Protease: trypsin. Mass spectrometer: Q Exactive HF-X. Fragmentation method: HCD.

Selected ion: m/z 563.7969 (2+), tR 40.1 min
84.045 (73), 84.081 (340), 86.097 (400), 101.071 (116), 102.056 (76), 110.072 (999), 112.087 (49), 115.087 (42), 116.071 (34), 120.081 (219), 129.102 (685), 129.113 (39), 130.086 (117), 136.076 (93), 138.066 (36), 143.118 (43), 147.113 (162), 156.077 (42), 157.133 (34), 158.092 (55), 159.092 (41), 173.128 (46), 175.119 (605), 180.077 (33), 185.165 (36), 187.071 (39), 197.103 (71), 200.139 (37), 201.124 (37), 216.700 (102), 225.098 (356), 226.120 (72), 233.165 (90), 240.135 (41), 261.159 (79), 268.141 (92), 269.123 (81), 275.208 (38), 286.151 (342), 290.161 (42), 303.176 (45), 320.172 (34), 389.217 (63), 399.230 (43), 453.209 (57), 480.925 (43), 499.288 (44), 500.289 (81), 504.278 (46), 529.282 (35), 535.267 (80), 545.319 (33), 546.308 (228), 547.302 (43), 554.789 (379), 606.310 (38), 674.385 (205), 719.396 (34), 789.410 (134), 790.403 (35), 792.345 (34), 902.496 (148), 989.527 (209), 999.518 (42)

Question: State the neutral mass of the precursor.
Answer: 1125.579 Da [(m/z − 1.00728) × 2].

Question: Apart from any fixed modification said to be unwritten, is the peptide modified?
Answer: No modifications to list.

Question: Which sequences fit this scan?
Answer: HSIDGILSER
ID confidence: almost certain, 99%
Other contenders: n/a

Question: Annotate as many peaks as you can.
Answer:
m/z 110.07: imm. H
m/z 175.12: y1
m/z 86.10: imm. L/I
m/z 554.79: prec-H2O++
m/z 225.10: b2
m/z 286.15: y2-H2O
m/z 989.53: y9
m/z 674.39: y6
m/z 902.50: y8
m/z 789.41: y7
m/z 102.06: imm. E
m/z 84.05: imm. E-H2O
m/z 197.10: a2
m/z 453.21: b4
m/z 158.09: y1-NH3
m/z 112.09: imm. R-NH3
m/z 173.13: SI-CO internal
m/z 504.28: y4
m/z 129.11: imm. R
m/z 201.12: SI internal
m/z 320.17: b3-H2O

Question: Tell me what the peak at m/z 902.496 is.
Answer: The peak at m/z 902.496 belongs to y8, i.e. the last 8 residues (IDGILSER), charge 1+.

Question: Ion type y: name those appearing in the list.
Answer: y1, y4, y6, y7, y8 and y9.